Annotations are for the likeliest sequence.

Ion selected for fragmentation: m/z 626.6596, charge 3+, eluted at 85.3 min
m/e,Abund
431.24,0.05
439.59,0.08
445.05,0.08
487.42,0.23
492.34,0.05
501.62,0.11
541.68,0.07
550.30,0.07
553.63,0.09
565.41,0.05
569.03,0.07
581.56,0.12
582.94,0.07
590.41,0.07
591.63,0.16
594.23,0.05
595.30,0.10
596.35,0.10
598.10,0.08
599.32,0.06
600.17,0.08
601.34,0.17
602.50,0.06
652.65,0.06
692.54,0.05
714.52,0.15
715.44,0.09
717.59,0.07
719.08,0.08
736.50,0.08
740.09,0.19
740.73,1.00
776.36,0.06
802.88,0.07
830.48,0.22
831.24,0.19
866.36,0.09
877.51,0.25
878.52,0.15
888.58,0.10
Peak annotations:
- 445.05: b8^2
- 501.62: b9^2
- 582.94: b10^2
- 601.34: y5
- 602.50: y5 iso1
- 714.52: y6
- 715.44: y6 iso1
- 830.48: y14^2
- 866.36: y15^2 or b15^2
- 877.51: y7
- 878.52: y7 iso1
- 888.58: b8
Candidate: FAGDNRNLIYITCHLK, moderate

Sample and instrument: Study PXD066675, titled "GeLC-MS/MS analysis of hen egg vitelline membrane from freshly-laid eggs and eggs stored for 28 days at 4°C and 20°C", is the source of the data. Sample species: Gallus gallus. Protease: trypsin. MS used: LTQ Orbitrap Velos. Fragment masses are of low resolution, good to about 0.5 m/z.